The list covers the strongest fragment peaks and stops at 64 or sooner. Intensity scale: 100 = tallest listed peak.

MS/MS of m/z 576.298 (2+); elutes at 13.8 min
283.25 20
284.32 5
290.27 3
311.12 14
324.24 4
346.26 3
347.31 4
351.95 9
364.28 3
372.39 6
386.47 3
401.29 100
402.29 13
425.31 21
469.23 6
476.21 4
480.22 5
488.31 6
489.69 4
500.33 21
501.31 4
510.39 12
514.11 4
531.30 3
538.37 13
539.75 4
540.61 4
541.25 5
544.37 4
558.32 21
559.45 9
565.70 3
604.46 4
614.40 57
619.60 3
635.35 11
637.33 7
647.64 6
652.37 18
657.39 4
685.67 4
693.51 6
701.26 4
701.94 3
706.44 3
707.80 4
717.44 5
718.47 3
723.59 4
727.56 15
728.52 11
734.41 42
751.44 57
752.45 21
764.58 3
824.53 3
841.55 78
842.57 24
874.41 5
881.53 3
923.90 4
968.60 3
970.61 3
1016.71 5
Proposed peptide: FYNLNVPER
Confidence in the match: 99%
Theoretical neutral mass: 1150.5771 Da; Matched intensity: 72%; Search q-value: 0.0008; Source protein: eIF-4F 25 kDa subunit (100037428, A1YVX3); Neutral mass: 1150.581 Da
Peak identities:
mz,ion
283.25,a2
311.12,b2
364.28,y6²⁺
401.29,y3
402.29,y3 iso1
425.31,b3
500.33,y4
501.31,y4 iso1
510.39,a4
538.37,b4
614.40,y5
635.35,b5-NH3
652.37,b5
727.56,y6
734.41,b6-NH3
751.44,b6
752.45,b6 iso1
824.53,y7-NH3
841.55,y7
842.57,y7 iso1

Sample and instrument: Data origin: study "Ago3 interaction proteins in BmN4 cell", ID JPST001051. The sample material stems from Bombyx mori. BmN4 lysate in Co-IP buffer with or without EDTA; anti-Ago3 antibody crosslinked to Protein G Dynabeads; SDS elution; nanoLC-MS/MS on LTQ Orbitrap Velos, positive mode, CID; Sequest HT search against UniProt Bombyx mori. Sample details: strain: BmN4; material: cell lysate; extract: anti-Ago3 immunoprecipitate. Protease: trypsin. Instrument = LTQ Orbitrap Velos; fragmentation = CID. Fragment tolerance: 0.5 m/z.